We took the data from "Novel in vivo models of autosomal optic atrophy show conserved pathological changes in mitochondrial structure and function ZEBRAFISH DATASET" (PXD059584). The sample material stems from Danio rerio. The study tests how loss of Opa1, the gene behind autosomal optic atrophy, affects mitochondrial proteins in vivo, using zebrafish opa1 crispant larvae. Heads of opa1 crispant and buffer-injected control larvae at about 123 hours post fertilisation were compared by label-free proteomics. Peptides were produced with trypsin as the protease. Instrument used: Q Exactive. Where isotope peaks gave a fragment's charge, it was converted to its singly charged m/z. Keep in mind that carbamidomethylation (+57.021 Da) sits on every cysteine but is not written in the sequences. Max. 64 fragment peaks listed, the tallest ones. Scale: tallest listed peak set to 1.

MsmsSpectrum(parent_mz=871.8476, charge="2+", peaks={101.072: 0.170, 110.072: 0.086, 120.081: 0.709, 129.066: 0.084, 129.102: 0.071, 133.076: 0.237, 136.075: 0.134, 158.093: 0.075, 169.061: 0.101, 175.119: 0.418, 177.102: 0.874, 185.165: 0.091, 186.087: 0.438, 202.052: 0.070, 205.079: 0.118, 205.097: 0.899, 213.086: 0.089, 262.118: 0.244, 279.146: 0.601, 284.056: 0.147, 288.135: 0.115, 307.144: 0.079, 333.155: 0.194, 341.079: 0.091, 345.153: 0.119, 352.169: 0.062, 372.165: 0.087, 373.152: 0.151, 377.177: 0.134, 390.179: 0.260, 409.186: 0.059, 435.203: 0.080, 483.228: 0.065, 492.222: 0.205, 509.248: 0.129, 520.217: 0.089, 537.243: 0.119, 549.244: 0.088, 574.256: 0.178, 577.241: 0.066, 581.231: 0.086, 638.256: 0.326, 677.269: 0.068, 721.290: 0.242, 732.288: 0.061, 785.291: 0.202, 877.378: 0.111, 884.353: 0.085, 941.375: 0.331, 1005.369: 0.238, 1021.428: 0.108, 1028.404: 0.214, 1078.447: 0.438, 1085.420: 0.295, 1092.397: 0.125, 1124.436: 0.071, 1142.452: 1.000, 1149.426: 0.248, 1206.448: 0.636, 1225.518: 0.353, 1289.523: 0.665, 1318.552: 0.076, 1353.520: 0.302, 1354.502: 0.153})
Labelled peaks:
ion	m/z
y1 +R	175.119
y3 +SD	377.177
y5 +GM[+15.9949]	581.231
y6 +G	638.256
y7 +M[+15.9949]	785.291
y9 +GY	1005.369
y10 +S	1092.397
y11 +G	1149.426
y12 +G	1206.448
y13 +F	1353.520
y13²⁺	677.269
b2 +GF	205.097
b3 +G	262.118
b4 +Q	390.179
b5 +F	537.243
y1-NH3	158.093
y6-CH4SO	574.256
y8-CH4SO	884.353
y10-CH4SO	1028.404
y12-CH4SO	1142.452
y13-CH4SO	1289.523
y14-H2O²⁺	732.288
b4-H2O	372.165
b4-NH3	373.152
b5-NH3	520.217
b6-NH3	577.241
b8-NH3	721.290
b10-NH3	941.375
a2	177.102
a5	509.248
internal GQ	186.087
internal FGQ	333.155
Q immonium	101.072
F immonium	120.081
Y immonium	136.075
Proposed sequence: GFGQFGGSGYM[+15.9949]GGM[+15.9949]SDR (firm, 99%)
PTMs: oxidation on M11 and oxidation on M14
Molecular formula: C72H103N21O26S2
Calculated monoisotopic mass: 1741.6825 Da
Bond coverage: 12 of 16
Source protein: Myelin expression factor 2 (myef2, Q32PS6)
Observed mass: 1741.681 Da